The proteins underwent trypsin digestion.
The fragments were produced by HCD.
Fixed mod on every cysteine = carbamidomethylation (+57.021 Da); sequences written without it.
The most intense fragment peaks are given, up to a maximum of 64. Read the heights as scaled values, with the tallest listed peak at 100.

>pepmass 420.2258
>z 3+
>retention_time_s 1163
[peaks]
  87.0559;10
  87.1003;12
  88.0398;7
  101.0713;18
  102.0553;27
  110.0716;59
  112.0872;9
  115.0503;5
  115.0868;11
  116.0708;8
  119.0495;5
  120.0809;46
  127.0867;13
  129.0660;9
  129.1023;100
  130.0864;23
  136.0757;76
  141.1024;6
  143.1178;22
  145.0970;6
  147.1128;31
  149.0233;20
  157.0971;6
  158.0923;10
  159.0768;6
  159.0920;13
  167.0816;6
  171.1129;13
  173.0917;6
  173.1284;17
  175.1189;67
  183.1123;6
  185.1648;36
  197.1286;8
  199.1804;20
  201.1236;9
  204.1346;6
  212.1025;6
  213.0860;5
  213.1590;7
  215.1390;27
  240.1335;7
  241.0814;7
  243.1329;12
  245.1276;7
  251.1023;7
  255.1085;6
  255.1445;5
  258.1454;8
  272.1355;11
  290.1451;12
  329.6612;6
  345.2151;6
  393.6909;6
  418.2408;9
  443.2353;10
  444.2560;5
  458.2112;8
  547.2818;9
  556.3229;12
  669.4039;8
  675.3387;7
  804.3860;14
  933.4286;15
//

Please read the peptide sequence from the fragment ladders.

Neutral precursor mass: 1257.656 Da, from m/z 420.2258 at charge 3+.

Beginning at water plus a proton (19.018), read the y ions from the C-terminus:
y1 175.1189: +156.1011 = R
y2 290.1451: +115.0262 = D
y3 418.2408: +128.0957 = K
y4 547.2818: +129.0410 = E
y5 675.3387: +128.0569 = Q
y6 804.3860: +129.0473 = E
y7 933.4286: +129.0426 = E
Interval from the last y ion to the full peptide (MH+): 325.23 = an unread stretch

That gives <325.23>EEQEKDR; these steps do not settle the rest.

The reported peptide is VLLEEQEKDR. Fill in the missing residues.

325.23: VLL, 325.237 by calculation
Calculated mass 1257.656 Da; observed 1257.656 Da.

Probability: 0.99
Peak labels:
- immonium D, 88.0398
- immonium Q, 101.0713
- immonium E, 102.0553
- immonium R-NH3, 112.0872
- y1-NH3+, 158.0923
- y1+, 175.1189
- a2+, 185.1648
- b2+, 213.1590
- y2-H2O+, 272.1355
- y2+, 290.1451
- y5-NH3++, 329.6612
- y6-H2O++, 393.6909
- y3+, 418.2408
- y7-H2O++, 458.2112
- y4+, 547.2818
- y5+, 675.3387
- y6+, 804.3860
- y7+, 933.4286